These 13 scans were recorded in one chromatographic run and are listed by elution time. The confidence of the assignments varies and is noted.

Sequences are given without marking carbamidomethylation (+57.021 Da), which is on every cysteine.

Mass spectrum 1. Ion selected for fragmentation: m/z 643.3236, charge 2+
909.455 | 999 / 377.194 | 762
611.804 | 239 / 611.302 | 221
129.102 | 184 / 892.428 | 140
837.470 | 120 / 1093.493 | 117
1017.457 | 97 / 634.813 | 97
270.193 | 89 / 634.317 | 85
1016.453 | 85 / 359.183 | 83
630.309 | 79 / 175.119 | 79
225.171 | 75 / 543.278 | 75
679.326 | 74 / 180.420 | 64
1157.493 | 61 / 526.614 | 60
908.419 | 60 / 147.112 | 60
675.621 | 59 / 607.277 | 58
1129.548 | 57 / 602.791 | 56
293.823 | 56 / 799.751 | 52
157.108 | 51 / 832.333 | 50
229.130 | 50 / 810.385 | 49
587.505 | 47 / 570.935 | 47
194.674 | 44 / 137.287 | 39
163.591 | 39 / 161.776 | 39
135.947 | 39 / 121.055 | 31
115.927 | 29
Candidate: RIPAQGGNDW[+15.9949]R
Assignment confidence: low, 40%
Interpreted peaks: y1 = 175.119, y2 = 377.194, y9 = 1016.453, y10 = 1129.548, b2 = 270.193, b9 = 909.455, y1-H2O = 157.108, y2-H2O = 359.183, b9-NH3 = 892.428, p-H2O 2+ = 634.317, p-NH3 2+ = 634.813, y9 M+1 = 1017.457

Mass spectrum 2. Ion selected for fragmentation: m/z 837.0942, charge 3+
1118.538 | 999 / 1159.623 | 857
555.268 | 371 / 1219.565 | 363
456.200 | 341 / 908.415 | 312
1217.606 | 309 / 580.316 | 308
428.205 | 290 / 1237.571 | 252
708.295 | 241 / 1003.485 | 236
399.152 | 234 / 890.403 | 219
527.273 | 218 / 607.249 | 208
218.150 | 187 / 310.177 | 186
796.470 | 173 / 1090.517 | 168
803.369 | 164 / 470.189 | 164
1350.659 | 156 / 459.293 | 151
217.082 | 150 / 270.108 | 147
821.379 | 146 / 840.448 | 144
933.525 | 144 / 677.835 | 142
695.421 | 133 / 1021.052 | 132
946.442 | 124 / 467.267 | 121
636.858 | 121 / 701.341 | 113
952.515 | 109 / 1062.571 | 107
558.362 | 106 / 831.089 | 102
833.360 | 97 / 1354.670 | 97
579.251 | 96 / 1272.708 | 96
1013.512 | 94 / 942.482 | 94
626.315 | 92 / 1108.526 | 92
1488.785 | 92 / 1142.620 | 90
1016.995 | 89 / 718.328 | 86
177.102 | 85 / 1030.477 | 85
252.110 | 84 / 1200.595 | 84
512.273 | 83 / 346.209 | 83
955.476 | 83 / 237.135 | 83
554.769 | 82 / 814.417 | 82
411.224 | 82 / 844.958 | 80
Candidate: [+26.0157]-GGEEAHTLSISELPEHTHVLQAK
Assignment confidence: fairly high, 90%
Mods: an acetaldehyde adduct on the N-terminus | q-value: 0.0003 | Protein: Phage Tail Collar domain protein (Fjoh_2682, A5FGG5)
Interpreted peaks: y2 = 218.150, y3 = 346.209, y4 = 459.293, y5 = 558.362, y6 = 695.421, y7 = 796.470, y8 = 933.525, y8 2+ = 467.267, y9 = 1062.571, y10 = 1159.623, y10 2+ = 580.316, y11 = 1272.708, y11 2+ = 636.858, y13 = 1488.785, y15 2+ = 844.958, b3 = 270.108, b4 = 399.152, b5 = 470.189, b6 = 607.249, b7 = 708.295, b8 = 821.379, b9 = 908.415, b11 = 1108.526, b11 2+ = 554.769, b12 = 1237.571, b13 = 1350.659, b8-H2O = 803.369, b9-H2O = 890.403, b10-H2O = 1003.485, b11-H2O = 1090.517, b12-H2O = 1219.565, b19-H2O 2+ = 1016.995, a6 = 579.251, p-H2O 3+ = 831.089, internal-SE = 217.082, internal-HV = 237.135, internal-PEHTHV = 701.341

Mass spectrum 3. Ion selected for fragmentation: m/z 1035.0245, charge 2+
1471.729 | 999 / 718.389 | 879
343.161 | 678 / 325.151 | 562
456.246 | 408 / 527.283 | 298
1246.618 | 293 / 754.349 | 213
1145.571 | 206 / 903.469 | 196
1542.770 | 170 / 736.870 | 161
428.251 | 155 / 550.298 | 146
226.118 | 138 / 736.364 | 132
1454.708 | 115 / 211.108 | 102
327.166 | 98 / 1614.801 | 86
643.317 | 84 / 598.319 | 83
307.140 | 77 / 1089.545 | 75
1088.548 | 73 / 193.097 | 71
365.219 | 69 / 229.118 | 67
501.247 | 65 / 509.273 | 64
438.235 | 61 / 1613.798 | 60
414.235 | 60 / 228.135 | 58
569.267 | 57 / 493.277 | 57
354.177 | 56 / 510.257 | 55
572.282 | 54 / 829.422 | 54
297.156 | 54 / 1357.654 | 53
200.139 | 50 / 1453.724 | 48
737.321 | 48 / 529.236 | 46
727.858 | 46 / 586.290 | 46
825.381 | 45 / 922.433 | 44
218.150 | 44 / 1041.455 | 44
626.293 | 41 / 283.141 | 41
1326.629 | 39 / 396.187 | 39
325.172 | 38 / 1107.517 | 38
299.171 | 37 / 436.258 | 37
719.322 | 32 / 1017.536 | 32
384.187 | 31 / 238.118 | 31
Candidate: [+42.0106]-VSNIAAPQTGGQGQPAGGAFAK
Assignment confidence: medium, 80%
Interpreted peaks: y2 = 218.150, y3 = 365.219, y4 = 436.258, y5 = 493.277, y6 = 550.298, y8 = 718.389, y10 = 903.469, y12 = 1088.548, y13 = 1145.571, y14 = 1246.618, y16 = 1471.729, y16 2+ = 736.364, y17 = 1542.770, y18 = 1613.798, b2 = 229.118, b3 = 343.161, b4 = 456.246, b5 = 527.283, b6 = 598.319, y2-H2O = 200.139, y9-NH3 = 829.422, y15-NH3 = 1357.654, y16-H2O = 1453.724, y16-NH3 = 1454.708, y16-NH3 2+ = 727.858, b2-H2O = 211.108, b3-H2O = 325.151, b4-H2O = 438.235, b5-H2O = 509.273, b5-NH3 = 510.257, a4 = 428.251, internal-PQ = 226.118, internal-NI = 228.135, internal-GQP = 283.141, internal-APQ = 297.156, internal-NIA = 299.171, internal-PQT = 327.166, internal-GQPA = 354.177, internal-PQTG = 384.187, internal-PAGGAF = 501.247, internal-PQTGGQ = 569.267, y16 2+ M+1 = 736.870, y12 M+1 = 1089.545, y18 M+1 = 1614.801

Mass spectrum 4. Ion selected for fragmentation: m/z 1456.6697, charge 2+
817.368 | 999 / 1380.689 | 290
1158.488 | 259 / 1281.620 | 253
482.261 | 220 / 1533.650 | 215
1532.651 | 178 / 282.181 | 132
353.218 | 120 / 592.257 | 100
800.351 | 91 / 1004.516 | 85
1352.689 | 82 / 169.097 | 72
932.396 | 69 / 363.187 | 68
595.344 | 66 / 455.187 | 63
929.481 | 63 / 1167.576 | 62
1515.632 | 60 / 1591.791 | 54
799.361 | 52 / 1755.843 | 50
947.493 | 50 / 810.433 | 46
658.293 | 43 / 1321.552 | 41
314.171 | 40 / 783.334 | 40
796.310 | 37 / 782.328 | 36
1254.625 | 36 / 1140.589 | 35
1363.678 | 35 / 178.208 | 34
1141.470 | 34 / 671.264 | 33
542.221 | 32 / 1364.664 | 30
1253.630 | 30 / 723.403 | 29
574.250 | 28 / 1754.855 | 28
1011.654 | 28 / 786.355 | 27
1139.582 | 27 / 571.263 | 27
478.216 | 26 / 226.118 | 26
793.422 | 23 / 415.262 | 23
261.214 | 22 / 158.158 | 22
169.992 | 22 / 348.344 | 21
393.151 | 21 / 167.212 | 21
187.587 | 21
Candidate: [+26.0157]-AAIAELQSHGYNVPNYPEDPQNDSEK
Assignment confidence: fairly high, 90%
Mods: an acetaldehyde adduct on the N-terminus | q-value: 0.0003 | Protein: Isocitrate dehydrogenase [NADP] (Fjoh_2181, A5FHV4)
Interpreted peaks: y3 = 363.187, y4 = 478.216, y5 = 592.257, y7 = 817.368, y8 = 932.396, y10 = 1158.488, y11 = 1321.552, y13 = 1532.651, b2 = 169.097, b3 = 282.181, b4 = 353.218, b5 = 482.261, b6 = 595.344, b7 = 723.403, b8 = 810.433, b9 = 947.493, b10 = 1004.516, b11 = 1167.576, b12 = 1281.620, b13 = 1380.689, b15 = 1591.791, b16 = 1754.855, y5-H2O = 574.250, y7-H2O = 799.361, y10-NH3 = 1141.470, y13-NH3 = 1515.632, b9-H2O = 929.481, a11 = 1139.582, a12 = 1253.630, a13 = 1352.689, internal-PQ = 226.118, internal-IAE = 314.171, internal-DPQN = 455.187, internal-PQNDS = 542.221, internal-PQNDSE = 671.264, a11 M+1 = 1140.589, a12 M+1 = 1254.625, y13 M+1 = 1533.650

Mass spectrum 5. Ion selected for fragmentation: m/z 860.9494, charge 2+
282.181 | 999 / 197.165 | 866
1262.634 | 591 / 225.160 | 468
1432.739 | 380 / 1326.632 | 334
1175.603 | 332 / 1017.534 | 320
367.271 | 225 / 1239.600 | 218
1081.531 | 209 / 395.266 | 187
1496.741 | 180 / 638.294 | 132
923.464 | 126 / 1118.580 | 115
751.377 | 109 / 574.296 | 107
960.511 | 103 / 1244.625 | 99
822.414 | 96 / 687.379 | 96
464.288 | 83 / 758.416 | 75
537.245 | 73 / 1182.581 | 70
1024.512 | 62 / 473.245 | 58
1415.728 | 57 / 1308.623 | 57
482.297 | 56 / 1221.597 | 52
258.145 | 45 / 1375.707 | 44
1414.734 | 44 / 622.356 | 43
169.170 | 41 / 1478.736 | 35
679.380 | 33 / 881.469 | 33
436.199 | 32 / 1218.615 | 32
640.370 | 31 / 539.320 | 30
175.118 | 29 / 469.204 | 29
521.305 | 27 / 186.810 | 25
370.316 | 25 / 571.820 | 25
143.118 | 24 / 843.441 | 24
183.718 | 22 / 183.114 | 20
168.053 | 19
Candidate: [+26.0157]-VVGLSGTGTTALTTNM[+15.9949]R
Assignment confidence: medium, 75%
Interpreted peaks: y1 = 175.118, y3 = 436.199, y4 = 537.245, y5 = 638.294, y6 = 751.377, y7 = 822.414, y8 = 923.464, y9 = 1024.512, y10 = 1081.531, y11 = 1182.581, y12 = 1239.600, y13 = 1326.632, y15 = 1496.741, b2 = 225.160, b3 = 282.181, b4 = 395.266, b5 = 482.297, b6 = 539.320, b7 = 640.370, y4-CH4SO = 473.245, y5-CH4SO = 574.296, y6-CH4SO = 687.379, y7-CH4SO = 758.416, y9-CH4SO = 960.511, y10-CH4SO = 1017.534, y11-CH4SO = 1118.580, y12-CH4SO = 1175.603, y12-H2O = 1221.597, y13-CH4SO = 1262.634, y13-H2O = 1308.623, y15-CH4SO = 1432.739, y15-H2O = 1478.736, b5-H2O = 464.288, b6-H2O = 521.305, b7-H2O = 622.356, b8-H2O = 679.380, b10-H2O = 881.469, a2 = 197.165, a4 = 367.271, internal-GLS = 258.145

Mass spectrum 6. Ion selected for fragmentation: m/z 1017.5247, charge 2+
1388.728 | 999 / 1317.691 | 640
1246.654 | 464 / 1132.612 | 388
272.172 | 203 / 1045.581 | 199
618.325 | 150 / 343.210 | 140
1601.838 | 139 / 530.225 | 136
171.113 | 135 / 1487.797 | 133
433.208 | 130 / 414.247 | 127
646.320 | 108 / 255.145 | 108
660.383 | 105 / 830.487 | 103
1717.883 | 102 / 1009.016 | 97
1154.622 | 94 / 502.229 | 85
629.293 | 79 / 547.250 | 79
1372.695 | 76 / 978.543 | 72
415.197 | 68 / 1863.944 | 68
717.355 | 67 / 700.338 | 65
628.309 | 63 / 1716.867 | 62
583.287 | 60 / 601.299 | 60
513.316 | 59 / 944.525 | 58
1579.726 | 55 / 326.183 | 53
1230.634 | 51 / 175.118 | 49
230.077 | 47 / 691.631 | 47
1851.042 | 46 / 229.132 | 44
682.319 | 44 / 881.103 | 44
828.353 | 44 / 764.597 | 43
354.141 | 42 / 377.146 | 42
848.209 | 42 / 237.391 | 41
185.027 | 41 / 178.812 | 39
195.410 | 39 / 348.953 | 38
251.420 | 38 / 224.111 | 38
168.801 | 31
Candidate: [+42.0106]-KFDNVAANSTNGLFVAAPR
Assignment confidence: fairly high, 90%
Mods: acetylation on the N-terminus | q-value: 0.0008 | Protein: Chitinase ChiA (chiA, A5FB63)
Interpreted peaks: y1 = 175.118, y2 = 272.172, y3 = 343.210, y4 = 414.247, y5 = 513.316, y6 = 660.383, y8 = 830.487, y9 = 944.525, y10 = 1045.581, y11 = 1132.612, y12 = 1246.654, y13 = 1317.691, y14 = 1388.728, y15 = 1487.797, y16 = 1601.838, y17 = 1716.867, y18 = 1863.944, b1 = 171.113, b3 = 433.208, b4 = 547.250, b5 = 646.320, b6 = 717.355, y2-NH3 = 255.145, y3-NH3 = 326.183, b3-H2O = 415.197, b4-NH3 = 530.225, b5-H2O = 628.309, b5-NH3 = 629.293, a5 = 618.325, p-NH3 2+ = 1009.016, internal-DN = 230.077, internal-FDN = 377.146, y17 M+1 = 1717.883

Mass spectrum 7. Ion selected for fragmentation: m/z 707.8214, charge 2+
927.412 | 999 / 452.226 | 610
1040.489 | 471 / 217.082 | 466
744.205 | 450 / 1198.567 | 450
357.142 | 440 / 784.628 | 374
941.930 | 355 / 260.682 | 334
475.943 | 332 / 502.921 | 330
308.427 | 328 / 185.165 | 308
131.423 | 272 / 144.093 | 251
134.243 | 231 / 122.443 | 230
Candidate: TDGTLW[+31.9898]AWGYGR
Assignment confidence: very low, 20%
Not ruled out: TDGTLWAW[+31.9898]GYGR (very low, 20%)
The site of the modification is ambiguous.
Interpreted peaks for the leading candidate: y4 = 452.226, y7 = 927.412, y8 = 1040.489, y10 = 1198.567, b2 = 217.082, b4-H2O = 357.142

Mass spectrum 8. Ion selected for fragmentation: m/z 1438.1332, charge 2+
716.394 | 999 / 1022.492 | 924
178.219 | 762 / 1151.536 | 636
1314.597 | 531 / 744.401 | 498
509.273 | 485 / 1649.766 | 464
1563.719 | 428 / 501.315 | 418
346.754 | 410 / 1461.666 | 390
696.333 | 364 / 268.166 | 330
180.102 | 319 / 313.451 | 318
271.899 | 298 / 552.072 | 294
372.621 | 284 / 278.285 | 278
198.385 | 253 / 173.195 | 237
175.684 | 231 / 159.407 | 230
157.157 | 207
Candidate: LM[+15.9949]SELDENNYSTFYEYDNEGGLVR as its M+1 isotope
Assignment confidence: fairly high, 85%
Mods: oxidation on M2 | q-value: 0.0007 | Protein: PKD domain containing protein (Fjoh_0604, A5FMD4)
Interpreted peaks: y5 = 501.315, y7 = 744.401, y9 = 1022.492, y10 = 1151.536, y11 = 1314.597, y12 = 1461.666

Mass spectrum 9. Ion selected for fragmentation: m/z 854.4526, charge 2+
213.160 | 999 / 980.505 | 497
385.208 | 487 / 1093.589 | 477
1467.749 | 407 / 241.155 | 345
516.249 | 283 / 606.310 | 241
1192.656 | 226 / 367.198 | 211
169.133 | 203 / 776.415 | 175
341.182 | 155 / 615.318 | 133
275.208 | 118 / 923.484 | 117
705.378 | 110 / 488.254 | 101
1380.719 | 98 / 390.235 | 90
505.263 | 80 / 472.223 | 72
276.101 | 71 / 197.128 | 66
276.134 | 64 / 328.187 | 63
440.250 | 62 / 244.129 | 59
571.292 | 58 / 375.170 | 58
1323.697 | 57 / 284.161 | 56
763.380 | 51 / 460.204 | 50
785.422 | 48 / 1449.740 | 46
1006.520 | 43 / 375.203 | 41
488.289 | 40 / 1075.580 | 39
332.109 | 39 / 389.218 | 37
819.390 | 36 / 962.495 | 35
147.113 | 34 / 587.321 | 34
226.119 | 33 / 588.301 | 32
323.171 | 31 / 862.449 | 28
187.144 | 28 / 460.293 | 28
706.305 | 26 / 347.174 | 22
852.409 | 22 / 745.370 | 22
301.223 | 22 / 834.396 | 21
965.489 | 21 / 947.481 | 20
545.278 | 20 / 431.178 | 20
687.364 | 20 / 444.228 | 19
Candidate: [+26.0157]-TISGMVLGFAVTDDKK
Assignment confidence: fairly high, 90%
Mods: an acetaldehyde adduct on the N-terminus | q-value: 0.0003 | Protein: PKD domain containing protein (Fjoh_1410, A5FK25)
Interpreted peaks: y1 = 147.113, y2 = 275.208, y3 = 390.235, y4 = 505.263, y5 = 606.310, y6 = 705.378, y7 = 776.415, y8 = 923.484, y9 = 980.505, y10 = 1093.589, y11 = 1192.656, y12 = 1323.697, y13 = 1380.719, y14 = 1467.749, b2 = 241.155, b3 = 328.187, b4 = 385.208, b5 = 516.249, b6 = 615.318, b8 = 785.422, y5-H2O = 588.301, y6-H2O = 687.364, y9-H2O = 962.495, y10-H2O = 1075.580, y14-H2O = 1449.740, b4-H2O = 367.198, a2 = 213.160, a5 = 488.254, a6 = 587.321, internal-DK = 244.129, internal-SGM = 276.101, internal-GFA = 276.134, internal-TDD = 332.109, internal-SGMV = 375.170, internal-GFAV = 375.203, internal-LGFA = 389.218, internal-VTDD = 431.178, internal-TDDK = 460.204

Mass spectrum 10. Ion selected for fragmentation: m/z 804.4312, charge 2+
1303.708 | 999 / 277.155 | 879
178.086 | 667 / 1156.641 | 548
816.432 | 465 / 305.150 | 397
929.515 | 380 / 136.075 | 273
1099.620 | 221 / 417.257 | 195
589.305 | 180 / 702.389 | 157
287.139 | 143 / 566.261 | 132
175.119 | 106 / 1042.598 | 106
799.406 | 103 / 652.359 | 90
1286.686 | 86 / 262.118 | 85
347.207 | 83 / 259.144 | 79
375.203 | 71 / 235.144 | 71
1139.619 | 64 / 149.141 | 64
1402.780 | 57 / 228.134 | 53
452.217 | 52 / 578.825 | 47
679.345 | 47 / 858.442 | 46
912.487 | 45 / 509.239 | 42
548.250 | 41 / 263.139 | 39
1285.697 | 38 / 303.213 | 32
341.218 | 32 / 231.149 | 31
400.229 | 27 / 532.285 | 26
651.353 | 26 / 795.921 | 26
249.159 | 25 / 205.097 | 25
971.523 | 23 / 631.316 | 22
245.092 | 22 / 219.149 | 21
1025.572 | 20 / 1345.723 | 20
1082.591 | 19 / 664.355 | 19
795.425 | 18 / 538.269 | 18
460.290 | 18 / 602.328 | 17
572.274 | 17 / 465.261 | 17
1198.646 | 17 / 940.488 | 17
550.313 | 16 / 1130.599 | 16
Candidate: [+42.0106]-YVFGGLINLGDNKR
Assignment confidence: fairly high, 85%
Mods: acetylation on the N-terminus | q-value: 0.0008 | Protein: Hypothetical lipoprotein (Fjoh_0823, A5FLQ8)
Interpreted peaks: y1 = 175.119, y2 = 303.213, y3 = 417.257, y4 = 532.285, y5 = 589.305, y6 = 702.389, y7 = 816.432, y8 = 929.515, y8 2+ = 465.261, y9 = 1042.598, y10 = 1099.620, y10 2+ = 550.313, y11 = 1156.641, y11 2+ = 578.825, y12 = 1303.708, y12 2+ = 652.359, y13 = 1402.780, b2 = 305.150, b3 = 452.217, b4 = 509.239, b5 = 566.261, b6 = 679.345, y3-NH3 = 400.229, y5-NH3 = 572.274, y7-NH3 = 799.406, y8-NH3 = 912.487, y9-NH3 = 1025.572, y10-NH3 = 1082.591, y11-NH3 = 1139.619, y12-H2O = 1285.697, y12-NH3 = 1286.686, b2-H2O = 287.139, b5-H2O = 548.250, a1 = 178.086, a2 = 277.155, a5 = 538.269, a6 = 651.353, p-H2O 2+ = 795.425, p-NH3 2+ = 795.921, internal-FG = 205.097, internal-IN = 228.134, internal-FGG = 262.118, internal-LIN = 341.218, internal-FGGL = 375.203, imm Y = 136.075

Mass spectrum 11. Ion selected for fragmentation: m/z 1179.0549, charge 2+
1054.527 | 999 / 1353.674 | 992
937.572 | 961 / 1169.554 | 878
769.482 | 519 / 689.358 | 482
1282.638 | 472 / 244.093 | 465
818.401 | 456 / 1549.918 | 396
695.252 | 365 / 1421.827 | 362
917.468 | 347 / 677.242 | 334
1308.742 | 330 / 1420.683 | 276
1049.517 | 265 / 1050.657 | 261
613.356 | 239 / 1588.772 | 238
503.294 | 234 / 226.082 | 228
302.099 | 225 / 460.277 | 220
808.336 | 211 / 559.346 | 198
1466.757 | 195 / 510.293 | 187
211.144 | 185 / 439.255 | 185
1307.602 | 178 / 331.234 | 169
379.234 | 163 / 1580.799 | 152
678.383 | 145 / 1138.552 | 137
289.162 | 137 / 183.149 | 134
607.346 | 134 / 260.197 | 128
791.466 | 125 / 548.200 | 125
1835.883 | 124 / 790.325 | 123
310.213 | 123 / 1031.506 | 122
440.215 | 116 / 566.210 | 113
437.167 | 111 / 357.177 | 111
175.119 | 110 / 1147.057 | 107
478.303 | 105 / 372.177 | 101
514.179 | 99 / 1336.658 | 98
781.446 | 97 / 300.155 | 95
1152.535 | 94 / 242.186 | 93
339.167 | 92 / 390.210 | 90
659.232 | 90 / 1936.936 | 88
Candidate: [+42.0106]-SNITGDM[+15.9949]NIAIDHVEGELTNR
Assignment confidence: medium, 80%
Interpreted peaks: y1 = 175.119, y2 = 289.162, y3 = 390.210, y4 = 503.294, y6 = 689.358, y7 = 818.401, y8 = 917.468, y9 = 1054.527, y10 = 1169.554, y11 = 1282.638, y12 = 1353.674, y13 = 1466.757, y14 = 1580.799, b2 = 244.093, b3 = 357.177, y10-NH3 = 1152.535, y12-NH3 = 1336.658, y17-CH4SO = 1835.883, y18-CH4SO = 1936.936, b2-H2O = 226.082, b3-H2O = 339.167, b4-H2O = 440.215, p-CH4SO 2+ = 1147.057, internal-AID = 300.155

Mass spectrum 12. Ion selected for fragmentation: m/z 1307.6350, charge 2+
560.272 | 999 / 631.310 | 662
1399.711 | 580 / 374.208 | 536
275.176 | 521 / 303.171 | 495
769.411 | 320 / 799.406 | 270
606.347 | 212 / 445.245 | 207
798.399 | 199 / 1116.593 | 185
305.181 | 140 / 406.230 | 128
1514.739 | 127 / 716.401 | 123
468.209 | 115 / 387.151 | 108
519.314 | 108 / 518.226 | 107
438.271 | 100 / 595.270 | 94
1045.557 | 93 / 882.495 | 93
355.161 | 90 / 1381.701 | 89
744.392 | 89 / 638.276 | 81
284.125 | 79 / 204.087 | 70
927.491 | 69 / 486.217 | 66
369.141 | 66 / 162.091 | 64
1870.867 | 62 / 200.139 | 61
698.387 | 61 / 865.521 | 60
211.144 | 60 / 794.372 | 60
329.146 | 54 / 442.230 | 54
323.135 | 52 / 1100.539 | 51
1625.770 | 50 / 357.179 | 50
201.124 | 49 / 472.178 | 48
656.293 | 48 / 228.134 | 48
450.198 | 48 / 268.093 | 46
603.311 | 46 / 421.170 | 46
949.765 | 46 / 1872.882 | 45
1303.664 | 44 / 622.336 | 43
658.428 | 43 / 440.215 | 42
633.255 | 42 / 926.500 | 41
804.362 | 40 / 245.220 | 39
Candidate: [+26.0157]-IYAADAINNQDPGEAYIYSLTGTK
Assignment confidence: fairly high, 90%
Mods: an acetaldehyde adduct on the N-terminus | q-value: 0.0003 | Protein: Hypothetical lipoprotein (Fjoh_0092, A5FNU6)
Interpreted peaks: y3 = 305.181, y4 = 406.230, y5 = 519.314, y6 = 606.347, y7 = 769.411, y8 = 882.495, y9 = 1045.557, y10 = 1116.593, y13 = 1399.711, y14 = 1514.739, b2 = 303.171, b3 = 374.208, b4 = 445.245, b5 = 560.272, b6 = 631.310, b7 = 744.392, b10 = 1100.539, y13-H2O = 1381.701, y15-NH3 = 1625.770, a2 = 275.176, a6 = 603.311, a7 = 716.401, internal-IN-CO = 200.139, internal-SL = 201.124, internal-IN = 228.134, internal-PGE = 284.125, internal-AADA = 329.146, internal-PGEA = 355.161, internal-YAAD = 421.170, internal-YIY = 440.215, internal-NNQD = 472.178, internal-PGEAY = 518.226

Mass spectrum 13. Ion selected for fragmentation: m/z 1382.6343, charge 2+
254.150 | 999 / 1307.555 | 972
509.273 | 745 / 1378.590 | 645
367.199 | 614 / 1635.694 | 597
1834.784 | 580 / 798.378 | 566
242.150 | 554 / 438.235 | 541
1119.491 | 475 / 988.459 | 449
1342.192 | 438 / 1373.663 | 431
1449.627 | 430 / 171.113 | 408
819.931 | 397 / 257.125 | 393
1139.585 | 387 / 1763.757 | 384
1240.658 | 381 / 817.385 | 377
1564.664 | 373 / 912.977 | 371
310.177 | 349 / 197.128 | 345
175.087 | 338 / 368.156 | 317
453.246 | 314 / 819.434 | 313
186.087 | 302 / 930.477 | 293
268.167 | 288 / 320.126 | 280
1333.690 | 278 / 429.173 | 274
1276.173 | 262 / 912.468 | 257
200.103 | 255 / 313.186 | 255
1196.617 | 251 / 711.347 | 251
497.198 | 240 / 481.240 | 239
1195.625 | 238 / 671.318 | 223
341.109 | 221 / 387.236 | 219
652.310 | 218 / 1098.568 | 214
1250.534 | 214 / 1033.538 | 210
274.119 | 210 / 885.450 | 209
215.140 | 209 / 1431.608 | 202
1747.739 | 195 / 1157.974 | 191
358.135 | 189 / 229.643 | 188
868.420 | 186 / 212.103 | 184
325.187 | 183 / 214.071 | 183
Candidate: LGAAGQGDFLAQADAAGMMW[+3.9949]SW[+15.9949]AAGYK
Assignment confidence: fairly high, 90%
Mods: oxidation to kynurenine on W20 and oxidation on W22 | Protein: Hypothetical lipoprotein (Fjoh_5006, A5F9W8)
Interpreted peaks: y2 = 310.177, y3 = 367.199, y4 = 438.235, y5 = 509.273, y6 = 711.347, y7 = 798.378, y8 = 988.459, y9 = 1119.491, y10 = 1250.534, y11 = 1307.555, y12 = 1378.590, y13 = 1449.627, y14 = 1564.664, y15 = 1635.694, y16 = 1763.757, y17 = 1834.784, b2 = 171.113, b3 = 242.150, b4 = 313.186, b9 = 817.385, b10 = 930.477, y13-H2O = 1431.608, b6-NH3 = 481.240, b8-H2O = 652.310, internal-GQ = 186.087, internal-AQ = 200.103, internal-AGQ = 257.125, internal-W[+15.9949]A = 274.119, internal-GDF = 320.126, internal-GQGD = 358.135

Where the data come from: Species sampled: Flavobacterium johnsoniae UW101. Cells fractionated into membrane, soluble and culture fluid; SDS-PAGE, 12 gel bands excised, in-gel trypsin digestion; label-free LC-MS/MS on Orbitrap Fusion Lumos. Recorded for this sample: strain: UW101; extract: SDS-PAGE gel bands, trypsin digest. Cleavage enzyme: trypsin. Data were collected on Orbitrap Fusion Lumos.